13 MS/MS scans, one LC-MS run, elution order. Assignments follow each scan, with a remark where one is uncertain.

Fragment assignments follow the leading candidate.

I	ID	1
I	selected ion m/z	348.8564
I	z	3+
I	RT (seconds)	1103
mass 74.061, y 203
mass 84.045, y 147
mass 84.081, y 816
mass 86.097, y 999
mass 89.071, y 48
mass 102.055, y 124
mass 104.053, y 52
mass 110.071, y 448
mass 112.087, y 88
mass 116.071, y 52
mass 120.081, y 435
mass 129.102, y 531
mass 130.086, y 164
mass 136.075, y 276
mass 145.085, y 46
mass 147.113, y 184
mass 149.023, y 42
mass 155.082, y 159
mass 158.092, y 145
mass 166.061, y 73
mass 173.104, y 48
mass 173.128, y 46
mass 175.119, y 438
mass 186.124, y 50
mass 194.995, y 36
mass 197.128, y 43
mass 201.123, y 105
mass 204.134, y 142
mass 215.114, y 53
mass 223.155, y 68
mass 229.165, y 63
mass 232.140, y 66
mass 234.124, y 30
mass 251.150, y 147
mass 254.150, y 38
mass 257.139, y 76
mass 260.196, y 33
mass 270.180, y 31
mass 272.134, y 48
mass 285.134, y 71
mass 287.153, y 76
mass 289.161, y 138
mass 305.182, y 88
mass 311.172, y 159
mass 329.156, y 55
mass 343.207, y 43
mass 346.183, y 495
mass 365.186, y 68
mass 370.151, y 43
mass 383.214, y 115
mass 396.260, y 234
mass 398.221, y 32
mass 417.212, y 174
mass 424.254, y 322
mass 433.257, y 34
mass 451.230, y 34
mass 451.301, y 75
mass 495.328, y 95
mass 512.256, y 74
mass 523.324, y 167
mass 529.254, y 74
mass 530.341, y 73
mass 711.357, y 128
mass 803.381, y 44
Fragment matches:
175.119	y1
383.214	y3
512.256	y4
803.381	y7
158.092	y1-NH3
84.045	imm E-H2O
84.081	imm K-NH3
86.097	imm L/I
102.055	imm E
110.071	imm H
112.087	imm R-NH3
120.081	imm F
Candidates:
#1 KLSGFEAHR (confident, 98%)
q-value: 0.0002
Order taken from the database: K1-L2, S3-F5, A7-H8

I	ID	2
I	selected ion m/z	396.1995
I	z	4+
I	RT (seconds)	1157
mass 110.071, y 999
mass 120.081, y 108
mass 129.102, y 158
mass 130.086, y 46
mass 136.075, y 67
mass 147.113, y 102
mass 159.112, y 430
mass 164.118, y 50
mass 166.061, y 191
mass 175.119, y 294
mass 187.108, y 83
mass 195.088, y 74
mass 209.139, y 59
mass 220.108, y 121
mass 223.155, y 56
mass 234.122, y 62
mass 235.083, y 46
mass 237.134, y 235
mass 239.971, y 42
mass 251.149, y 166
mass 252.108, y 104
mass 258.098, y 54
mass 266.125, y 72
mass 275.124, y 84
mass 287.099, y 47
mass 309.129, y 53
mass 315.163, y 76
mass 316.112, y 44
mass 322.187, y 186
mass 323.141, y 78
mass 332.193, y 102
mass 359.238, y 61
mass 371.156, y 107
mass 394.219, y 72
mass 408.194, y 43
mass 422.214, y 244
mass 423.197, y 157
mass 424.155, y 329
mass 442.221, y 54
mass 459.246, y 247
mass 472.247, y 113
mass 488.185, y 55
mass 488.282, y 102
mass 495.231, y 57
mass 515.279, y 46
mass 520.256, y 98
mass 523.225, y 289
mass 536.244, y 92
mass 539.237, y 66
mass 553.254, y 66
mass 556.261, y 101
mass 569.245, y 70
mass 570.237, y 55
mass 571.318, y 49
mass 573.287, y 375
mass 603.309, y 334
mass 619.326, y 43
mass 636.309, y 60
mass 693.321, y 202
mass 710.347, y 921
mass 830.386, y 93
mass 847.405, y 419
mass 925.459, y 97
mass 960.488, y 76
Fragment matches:
175.119	y1
322.187	y2
459.246	y3
573.287	y4
710.347	y5
847.405	y6
960.488	y7
237.134	b2
408.194	b4
523.225	b5
442.221	y3-NH3
556.261	y4-NH3
693.321	y5-NH3
830.386	y6-NH3
636.309	y10-NH3^2
209.139	a2
495.231	a5
195.088	int. HG
223.155	int. LH-CO
251.149	int. LH
252.108	int. HN
275.124	int. HH
287.099	int. GND
309.129	int. HGN
424.155	int. HGND
110.071	imm H
120.081	imm F
Candidates:
#1 VHGNDVLHHNHFR (confident, 99%)
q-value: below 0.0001
Order taken from the database: V1-H2, G3-N4

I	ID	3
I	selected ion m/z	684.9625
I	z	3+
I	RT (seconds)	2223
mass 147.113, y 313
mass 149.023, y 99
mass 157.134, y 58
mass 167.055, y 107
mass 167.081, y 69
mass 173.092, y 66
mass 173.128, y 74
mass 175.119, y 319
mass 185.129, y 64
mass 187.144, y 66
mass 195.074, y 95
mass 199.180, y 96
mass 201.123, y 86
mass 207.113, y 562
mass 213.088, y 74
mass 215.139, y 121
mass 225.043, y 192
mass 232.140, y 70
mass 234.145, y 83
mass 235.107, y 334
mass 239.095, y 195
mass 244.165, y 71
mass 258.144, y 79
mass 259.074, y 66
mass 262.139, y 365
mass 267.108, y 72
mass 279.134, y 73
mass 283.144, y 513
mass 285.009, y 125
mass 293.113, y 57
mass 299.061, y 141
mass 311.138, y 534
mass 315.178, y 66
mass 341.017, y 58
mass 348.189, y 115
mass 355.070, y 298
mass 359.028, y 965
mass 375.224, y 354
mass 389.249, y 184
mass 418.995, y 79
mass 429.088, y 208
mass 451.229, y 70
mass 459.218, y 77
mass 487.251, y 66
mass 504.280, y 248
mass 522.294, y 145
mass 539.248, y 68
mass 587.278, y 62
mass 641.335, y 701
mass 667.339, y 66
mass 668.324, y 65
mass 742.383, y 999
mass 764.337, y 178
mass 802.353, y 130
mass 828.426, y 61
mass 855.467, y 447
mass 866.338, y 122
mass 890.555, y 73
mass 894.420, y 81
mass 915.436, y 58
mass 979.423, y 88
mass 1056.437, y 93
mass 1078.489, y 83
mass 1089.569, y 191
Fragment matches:
147.113	y1
234.145	y2
348.189	y3
764.337	y6
1056.437	y8
459.218	y4-NH3
587.278	y5-NH3
213.088	b2-CH4SO
259.074	b2-H2O
866.338	b8-H2O
979.423	b9-H2O
Candidates:
#1 EM[Oxidation]GNIHEGLYEC[Carbamidomethyl]QQNSK (fairly confident, 90%)
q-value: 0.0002
Order taken from the database: E1-L9, Y10-E11, C12-Q14

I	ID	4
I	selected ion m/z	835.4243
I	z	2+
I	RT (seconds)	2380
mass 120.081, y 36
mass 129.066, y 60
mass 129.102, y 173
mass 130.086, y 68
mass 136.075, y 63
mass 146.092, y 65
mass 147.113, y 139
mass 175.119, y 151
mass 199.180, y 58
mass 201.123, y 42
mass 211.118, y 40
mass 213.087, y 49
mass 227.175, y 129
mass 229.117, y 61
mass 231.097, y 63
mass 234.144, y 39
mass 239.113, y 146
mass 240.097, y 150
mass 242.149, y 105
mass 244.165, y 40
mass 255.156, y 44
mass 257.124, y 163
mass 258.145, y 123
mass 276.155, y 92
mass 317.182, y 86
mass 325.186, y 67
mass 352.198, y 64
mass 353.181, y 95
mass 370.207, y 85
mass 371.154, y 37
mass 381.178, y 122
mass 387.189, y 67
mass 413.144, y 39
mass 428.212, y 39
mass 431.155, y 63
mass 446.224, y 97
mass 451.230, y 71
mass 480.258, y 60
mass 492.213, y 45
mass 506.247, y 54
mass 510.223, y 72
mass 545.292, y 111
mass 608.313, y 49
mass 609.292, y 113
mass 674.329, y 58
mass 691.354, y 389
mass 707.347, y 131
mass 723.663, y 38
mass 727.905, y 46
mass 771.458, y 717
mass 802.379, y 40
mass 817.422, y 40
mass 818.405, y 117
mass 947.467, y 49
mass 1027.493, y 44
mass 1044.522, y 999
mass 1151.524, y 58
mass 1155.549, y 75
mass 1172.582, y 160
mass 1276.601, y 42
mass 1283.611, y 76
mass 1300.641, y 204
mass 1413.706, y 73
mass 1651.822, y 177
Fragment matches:
175.119	y1
691.354	y5
947.467	y7
1044.522	y8
1172.582	y9
1300.641	y10
1413.706	y11
257.124	b2
370.207	b3
674.329	y5-NH3
802.379	y6-NH3
1027.493	y8-NH3
1155.549	y9-NH3
1283.611	y10-NH3
239.113	b2-H2O
240.097	b2-NH3
352.198	b3-H2O
353.181	b3-NH3
480.258	b4-H2O
608.313	b5-H2O
609.292	b5-NH3
242.149	int. QI
451.230	int. PQQP
707.347	int. PQQPQQ
136.075	imm Y
Candidates:
#1 QQIQQPQQPQQYR (confident, 99%)
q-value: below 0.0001
Order taken from the database: P9-Y12

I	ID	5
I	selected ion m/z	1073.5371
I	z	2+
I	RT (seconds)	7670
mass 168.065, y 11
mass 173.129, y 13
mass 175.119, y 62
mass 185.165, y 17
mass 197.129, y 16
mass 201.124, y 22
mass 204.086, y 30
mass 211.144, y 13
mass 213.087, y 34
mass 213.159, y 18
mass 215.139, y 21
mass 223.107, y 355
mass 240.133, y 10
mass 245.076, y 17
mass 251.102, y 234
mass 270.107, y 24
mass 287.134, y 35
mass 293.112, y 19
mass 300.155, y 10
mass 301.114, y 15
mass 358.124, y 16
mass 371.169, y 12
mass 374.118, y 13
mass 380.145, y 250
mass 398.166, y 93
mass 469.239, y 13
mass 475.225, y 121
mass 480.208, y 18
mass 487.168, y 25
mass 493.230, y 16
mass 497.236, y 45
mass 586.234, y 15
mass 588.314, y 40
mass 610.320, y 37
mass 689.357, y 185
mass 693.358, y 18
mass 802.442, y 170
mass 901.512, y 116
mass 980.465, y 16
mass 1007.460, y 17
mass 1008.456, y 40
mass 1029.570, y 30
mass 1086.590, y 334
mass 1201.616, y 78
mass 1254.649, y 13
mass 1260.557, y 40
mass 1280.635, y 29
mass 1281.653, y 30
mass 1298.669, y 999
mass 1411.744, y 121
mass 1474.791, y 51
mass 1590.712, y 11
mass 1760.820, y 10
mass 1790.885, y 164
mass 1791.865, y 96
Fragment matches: none made
Candidates: no peptide assigned

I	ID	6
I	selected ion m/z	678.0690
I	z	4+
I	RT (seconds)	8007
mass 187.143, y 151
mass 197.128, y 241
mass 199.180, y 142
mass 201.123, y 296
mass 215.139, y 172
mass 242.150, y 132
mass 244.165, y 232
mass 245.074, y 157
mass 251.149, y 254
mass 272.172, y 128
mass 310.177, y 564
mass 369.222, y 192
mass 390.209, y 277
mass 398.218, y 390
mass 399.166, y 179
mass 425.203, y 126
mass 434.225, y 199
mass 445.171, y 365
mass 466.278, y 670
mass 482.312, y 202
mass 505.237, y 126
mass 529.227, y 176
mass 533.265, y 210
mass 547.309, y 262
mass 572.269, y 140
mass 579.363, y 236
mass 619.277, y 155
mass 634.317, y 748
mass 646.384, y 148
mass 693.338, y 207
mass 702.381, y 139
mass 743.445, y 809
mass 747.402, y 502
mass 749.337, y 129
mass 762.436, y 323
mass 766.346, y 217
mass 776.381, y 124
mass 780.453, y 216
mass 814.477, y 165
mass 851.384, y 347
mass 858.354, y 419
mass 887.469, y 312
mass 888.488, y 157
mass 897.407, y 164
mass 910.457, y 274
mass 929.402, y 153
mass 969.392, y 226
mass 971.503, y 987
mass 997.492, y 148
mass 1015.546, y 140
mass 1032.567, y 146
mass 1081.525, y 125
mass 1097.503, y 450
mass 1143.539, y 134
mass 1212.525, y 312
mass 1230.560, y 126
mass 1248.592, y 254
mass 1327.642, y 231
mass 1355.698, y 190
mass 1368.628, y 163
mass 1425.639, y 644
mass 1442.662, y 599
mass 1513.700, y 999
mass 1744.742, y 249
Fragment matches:
310.177	y2
425.203	y3
572.269	y4
858.354	y7
1248.592	b10
693.338	b11^2
1442.662	b12
1513.700	b13
505.237	b13^3
969.392	y8-NH3
1230.560	b10-H2O
1368.628	b11-NH3
1425.639	b12-NH3
398.218	int. LFH
Candidates:
#1 WSNEKVDELFHGAPIQDGNFDYK (fairly confident, 90%)
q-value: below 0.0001
Species: Schistosoma mansoni
Order taken from the database: W1-F10, P14-Q16, D17-N19, Y22-K23

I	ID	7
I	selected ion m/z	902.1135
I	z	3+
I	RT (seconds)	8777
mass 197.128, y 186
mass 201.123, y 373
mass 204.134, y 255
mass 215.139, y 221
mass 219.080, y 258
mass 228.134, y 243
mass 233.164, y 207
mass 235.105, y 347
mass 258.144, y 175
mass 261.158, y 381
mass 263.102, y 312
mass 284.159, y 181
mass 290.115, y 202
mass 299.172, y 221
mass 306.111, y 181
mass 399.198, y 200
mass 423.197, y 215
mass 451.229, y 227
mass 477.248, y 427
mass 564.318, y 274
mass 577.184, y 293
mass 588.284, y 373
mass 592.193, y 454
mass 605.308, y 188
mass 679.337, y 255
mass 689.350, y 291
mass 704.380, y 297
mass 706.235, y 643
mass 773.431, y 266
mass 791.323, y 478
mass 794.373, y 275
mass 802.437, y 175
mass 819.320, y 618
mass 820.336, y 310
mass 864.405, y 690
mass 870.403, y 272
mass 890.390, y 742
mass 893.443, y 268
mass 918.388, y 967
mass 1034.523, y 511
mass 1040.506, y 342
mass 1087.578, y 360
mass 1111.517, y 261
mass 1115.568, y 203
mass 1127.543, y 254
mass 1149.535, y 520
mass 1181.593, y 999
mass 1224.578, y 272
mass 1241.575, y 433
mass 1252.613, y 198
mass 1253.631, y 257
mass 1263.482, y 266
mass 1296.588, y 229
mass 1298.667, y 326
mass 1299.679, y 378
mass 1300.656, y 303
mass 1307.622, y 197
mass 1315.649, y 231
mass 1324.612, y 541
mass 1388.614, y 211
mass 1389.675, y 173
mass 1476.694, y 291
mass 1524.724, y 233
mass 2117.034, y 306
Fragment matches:
870.403	y7
1181.593	y10
1252.613	y11
1389.675	y12
1476.694	y13
2117.034	y20
290.115	b3
588.284	b6
1115.568	b12
1315.649	b14
1298.667	b14-NH3
1299.679	b14-NH3 iso1
Candidates:
#1 MGTAQVANIAASISHAPTIVC[Carbamidomethyl]AETYK (fairly confident, 90%)
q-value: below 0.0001
Order taken from the database: M1-T3, A4-V6, A7-S12, P17-I19, V20-K26

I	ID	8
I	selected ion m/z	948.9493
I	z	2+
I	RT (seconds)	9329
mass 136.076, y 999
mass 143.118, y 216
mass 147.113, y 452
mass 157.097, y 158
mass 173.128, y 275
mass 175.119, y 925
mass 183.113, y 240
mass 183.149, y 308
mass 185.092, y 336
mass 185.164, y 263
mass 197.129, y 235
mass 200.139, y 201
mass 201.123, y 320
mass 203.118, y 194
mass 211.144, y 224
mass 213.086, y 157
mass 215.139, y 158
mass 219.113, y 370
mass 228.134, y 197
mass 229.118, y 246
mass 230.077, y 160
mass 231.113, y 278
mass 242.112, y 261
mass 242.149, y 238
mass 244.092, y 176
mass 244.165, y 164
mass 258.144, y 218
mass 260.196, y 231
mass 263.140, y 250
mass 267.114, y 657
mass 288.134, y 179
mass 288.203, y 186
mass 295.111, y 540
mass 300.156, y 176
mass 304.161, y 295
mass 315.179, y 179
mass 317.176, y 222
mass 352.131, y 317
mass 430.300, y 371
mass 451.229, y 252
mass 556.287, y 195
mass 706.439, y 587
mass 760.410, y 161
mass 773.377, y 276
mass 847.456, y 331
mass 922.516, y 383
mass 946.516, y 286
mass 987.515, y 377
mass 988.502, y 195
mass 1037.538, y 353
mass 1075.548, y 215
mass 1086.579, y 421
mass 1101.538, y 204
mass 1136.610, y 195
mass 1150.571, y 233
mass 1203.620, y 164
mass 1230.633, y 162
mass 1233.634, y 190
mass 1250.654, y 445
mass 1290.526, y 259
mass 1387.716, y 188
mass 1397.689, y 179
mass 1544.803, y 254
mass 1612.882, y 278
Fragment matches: none made
Candidates: none found

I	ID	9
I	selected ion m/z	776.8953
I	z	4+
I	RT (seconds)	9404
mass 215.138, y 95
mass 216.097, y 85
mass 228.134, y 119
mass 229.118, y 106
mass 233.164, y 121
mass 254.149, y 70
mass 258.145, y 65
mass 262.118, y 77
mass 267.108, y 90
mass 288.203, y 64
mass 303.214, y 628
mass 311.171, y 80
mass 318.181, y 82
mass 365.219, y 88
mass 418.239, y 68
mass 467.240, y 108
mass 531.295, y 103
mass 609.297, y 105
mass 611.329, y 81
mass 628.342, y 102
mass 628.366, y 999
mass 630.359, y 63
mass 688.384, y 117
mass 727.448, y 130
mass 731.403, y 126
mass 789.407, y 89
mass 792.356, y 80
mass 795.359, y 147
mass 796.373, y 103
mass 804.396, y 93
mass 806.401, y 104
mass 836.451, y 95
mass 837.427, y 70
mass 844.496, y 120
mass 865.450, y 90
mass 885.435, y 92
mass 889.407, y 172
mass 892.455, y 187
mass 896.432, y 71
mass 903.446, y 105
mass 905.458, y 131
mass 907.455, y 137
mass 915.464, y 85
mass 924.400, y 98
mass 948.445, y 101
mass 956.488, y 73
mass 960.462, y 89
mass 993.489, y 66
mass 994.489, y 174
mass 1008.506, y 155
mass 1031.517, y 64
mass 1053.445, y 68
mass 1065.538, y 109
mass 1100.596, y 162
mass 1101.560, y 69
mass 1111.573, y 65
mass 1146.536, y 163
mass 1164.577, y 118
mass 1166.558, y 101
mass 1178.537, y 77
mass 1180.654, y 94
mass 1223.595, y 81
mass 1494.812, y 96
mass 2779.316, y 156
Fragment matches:
303.214	y2
418.239	y3
727.448	y6
1494.812	y12
1100.596	y19^2
215.138	b2
792.356	b7
1178.537	b11
311.171	b3-H2O
Candidates:
#1 ITNFNSDLADSVVYAHLM[Oxidation]EQIVPIDKR (fairly confident, 90%)
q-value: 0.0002
Order taken from the database: I1-T2, N3-D7, A9-S11, V12-A15, H16-I21, V22-I24, K26-R27

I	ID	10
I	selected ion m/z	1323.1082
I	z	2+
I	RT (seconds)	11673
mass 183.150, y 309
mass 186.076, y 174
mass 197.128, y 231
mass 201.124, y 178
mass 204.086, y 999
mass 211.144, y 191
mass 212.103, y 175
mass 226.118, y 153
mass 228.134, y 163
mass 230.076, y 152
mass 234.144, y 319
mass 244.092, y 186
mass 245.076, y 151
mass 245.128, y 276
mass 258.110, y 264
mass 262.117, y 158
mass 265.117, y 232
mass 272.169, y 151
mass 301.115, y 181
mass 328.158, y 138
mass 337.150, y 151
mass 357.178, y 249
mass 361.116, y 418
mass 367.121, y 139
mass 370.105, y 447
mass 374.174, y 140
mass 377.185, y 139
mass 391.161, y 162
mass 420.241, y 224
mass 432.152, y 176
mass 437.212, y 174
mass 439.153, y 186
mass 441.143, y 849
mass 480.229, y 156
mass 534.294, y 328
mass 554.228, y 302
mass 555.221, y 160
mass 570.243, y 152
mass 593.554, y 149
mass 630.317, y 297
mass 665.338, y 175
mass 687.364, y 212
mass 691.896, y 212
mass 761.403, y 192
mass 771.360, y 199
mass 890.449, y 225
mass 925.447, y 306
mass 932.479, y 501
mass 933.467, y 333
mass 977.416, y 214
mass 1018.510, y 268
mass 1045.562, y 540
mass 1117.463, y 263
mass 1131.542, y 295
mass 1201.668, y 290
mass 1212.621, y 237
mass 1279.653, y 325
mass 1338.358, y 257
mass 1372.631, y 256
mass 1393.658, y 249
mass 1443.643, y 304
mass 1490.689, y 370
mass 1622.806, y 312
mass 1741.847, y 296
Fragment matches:
234.144	y2
420.241	y4
534.294	y5
761.403	y7
890.449	y8
1018.510	y9
361.116	b3
432.152	b4
1490.689	y13-H2O
Candidates:
#1 MNDATTQDFLDDFLQEQVNSVSK (fairly confident, 90%)
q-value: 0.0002
Order taken from the database: M1-D3, T5-L14, Q17-V18, S20-V21, S22-K23

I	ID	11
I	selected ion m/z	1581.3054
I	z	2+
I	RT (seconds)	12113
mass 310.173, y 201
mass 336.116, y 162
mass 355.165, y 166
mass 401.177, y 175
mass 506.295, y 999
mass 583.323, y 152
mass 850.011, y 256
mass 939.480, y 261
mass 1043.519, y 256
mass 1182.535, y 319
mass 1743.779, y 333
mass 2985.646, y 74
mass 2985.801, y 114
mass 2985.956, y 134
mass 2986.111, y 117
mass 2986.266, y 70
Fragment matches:
310.173	y2
506.295	y4
401.177	b4
Candidates:
#1 TNANIEEISVQAFPGINVGSDLWSIPVYK (tentative, 60%)

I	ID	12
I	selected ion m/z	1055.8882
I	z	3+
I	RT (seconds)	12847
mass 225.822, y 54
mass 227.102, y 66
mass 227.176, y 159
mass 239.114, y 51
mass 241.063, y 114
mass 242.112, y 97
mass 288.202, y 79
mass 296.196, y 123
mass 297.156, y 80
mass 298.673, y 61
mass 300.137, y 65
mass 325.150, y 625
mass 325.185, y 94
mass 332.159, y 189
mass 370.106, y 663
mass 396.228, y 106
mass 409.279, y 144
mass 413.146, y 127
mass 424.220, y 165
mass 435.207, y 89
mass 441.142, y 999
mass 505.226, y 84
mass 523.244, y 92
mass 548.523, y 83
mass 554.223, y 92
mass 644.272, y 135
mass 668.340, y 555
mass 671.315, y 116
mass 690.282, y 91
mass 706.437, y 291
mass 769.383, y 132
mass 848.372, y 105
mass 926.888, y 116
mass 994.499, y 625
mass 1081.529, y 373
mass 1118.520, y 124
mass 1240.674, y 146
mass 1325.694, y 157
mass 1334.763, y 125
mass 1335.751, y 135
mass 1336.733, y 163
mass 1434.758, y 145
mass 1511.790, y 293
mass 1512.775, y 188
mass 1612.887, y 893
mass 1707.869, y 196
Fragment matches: none made
Candidates: unassigned

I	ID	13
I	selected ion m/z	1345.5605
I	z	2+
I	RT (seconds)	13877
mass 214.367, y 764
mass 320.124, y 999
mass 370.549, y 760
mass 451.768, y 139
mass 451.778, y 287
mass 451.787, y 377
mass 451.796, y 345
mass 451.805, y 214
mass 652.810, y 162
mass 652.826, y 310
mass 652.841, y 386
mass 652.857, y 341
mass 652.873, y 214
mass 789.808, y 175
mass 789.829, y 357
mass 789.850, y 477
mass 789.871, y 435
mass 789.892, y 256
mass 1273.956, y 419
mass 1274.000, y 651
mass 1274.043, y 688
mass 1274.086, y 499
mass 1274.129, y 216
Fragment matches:
320.124	b3
Candidates:
#1 DFGFFNSDINDLFDNFENEYLD (tentative, 60%)

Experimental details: The sample originates from Schistosoma mansoni. Recorded for this sample: material: male posterior third (back end); time: adult, 45 days after mouse infection; sex: male. Digested with trypsin.